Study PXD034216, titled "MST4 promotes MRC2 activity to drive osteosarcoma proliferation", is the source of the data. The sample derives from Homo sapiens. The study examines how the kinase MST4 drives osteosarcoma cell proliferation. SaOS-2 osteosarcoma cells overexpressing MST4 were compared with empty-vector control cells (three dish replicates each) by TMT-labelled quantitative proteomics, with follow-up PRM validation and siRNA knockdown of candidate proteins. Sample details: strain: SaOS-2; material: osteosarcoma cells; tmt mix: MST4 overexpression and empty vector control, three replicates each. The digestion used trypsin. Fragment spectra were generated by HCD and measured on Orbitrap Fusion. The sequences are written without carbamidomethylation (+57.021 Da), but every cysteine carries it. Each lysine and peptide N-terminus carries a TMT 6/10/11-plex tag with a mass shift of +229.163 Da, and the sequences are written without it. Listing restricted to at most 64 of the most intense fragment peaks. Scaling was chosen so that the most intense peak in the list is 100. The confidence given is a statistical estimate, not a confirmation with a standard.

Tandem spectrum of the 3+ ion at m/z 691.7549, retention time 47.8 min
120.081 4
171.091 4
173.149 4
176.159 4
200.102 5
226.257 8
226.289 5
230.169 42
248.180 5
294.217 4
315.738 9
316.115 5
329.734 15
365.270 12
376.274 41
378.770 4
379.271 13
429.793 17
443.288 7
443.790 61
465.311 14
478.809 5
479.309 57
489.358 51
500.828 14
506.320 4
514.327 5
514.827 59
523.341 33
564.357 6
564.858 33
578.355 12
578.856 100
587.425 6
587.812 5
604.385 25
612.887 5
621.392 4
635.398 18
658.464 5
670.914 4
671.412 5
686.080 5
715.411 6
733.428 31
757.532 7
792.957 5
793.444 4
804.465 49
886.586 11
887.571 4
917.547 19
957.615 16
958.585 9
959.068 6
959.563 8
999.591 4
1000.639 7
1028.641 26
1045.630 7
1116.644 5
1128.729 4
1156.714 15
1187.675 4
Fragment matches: y1 at 376.274, y2 at 489.358, y3 at 604.385, y4 at 733.428, y5 at 804.465, y6 at 917.547, y8 at 1116.644, y9 at 1187.675, b1 at 587.425, b1++ at 294.217, b2 at 658.464, b2++ at 329.734, b3 at 757.532, b3++ at 379.271, b4++ at 443.790, b5 at 957.615, b5++ at 479.309, b6 at 1028.641, b6++ at 514.827, b7 at 1156.714, b7++ at 578.856, b8++ at 635.398, b9++ at 670.914, b11++ at 792.957, y4-H2O at 715.411, precursor-NH3+++ at 686.080, int AQ at 200.102, int AED at 316.115, intact tag at 230.169, b9++ M+1 at 671.412
ID: KAVEAAQLAEDLK
P(correct): 99%
Mods: only the fixed ones
Calculated mass: 2072.2450 Da
Matched intensity: 71%
Backbone bonds with an ion: 12 of 12
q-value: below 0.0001
Protein: E3 ubiquitin-protein ligase BRE1B (RNF40, O75150)
Position in protein: 862-874
Taxon: Homo sapiens